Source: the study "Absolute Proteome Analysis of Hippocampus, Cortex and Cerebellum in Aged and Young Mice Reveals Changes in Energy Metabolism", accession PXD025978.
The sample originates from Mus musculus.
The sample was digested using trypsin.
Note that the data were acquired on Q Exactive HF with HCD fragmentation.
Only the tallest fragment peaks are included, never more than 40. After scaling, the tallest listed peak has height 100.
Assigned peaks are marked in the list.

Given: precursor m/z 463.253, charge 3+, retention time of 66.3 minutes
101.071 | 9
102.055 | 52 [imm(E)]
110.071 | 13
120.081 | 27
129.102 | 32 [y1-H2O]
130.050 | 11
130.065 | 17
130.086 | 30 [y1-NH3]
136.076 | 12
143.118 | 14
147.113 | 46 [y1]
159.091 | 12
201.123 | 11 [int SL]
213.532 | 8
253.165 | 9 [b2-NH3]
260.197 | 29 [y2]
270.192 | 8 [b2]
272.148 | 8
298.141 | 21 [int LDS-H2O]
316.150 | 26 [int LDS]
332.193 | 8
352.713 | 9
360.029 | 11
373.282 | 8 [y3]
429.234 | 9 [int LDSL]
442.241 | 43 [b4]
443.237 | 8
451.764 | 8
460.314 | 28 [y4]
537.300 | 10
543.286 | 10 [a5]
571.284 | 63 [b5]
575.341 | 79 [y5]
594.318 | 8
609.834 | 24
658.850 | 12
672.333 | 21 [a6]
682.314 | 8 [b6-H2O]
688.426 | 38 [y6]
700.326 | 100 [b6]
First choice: IRGDEELDSLIK (0.99)
PTMs: none
Matched intensity: 75%
Backbone bonds with an ion: 9 of 11
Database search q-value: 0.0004
Measured neutral mass: 1386.737 Da
Peptide ends: one end was not made by the enzyme
Residues the ladder does not order: I1-R2, G3-D4